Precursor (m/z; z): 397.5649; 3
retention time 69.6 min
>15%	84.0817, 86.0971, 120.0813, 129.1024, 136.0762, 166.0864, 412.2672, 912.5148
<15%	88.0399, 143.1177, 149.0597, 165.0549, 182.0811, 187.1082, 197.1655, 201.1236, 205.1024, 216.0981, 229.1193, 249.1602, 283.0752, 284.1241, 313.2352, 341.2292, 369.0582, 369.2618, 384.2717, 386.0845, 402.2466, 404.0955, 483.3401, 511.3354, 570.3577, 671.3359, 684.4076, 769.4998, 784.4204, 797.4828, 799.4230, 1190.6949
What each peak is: {"166.0864": "y1 +F", "570.3577": "b5", "684.4076": "b7 +GG", "797.4828": "b8 +I", "912.5148": "b9 +D", "201.1236": "int(ID-28)", "229.1193": "int(ID)", "84.0817": "imm K-17", "86.0971": "imm L/I", "88.0399": "imm D", "120.0813": "imm F"}
Top hit: KIKEAGGIDLF
Est. probability: 99%
Modifications: none; Precursor mass error: +1.8 ppm; Intensity explained: 58%; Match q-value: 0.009; Protein: Glucosamine-6-phosphate deaminase 2 (GNPDA2, Q8TDQ7); Residues: 124-134; Species: Homo sapiens; Precursor neutral mass: 1189.673 Da; Order not fixed by the main ion series: K1-A5

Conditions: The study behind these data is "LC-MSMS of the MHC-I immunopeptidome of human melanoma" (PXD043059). Source organism: Homo sapiens. Sample conditions: extract: MHC class I immunoprecipitated peptides. No protease step here; the peptides were measured undigested. MS instrument: orbitrap.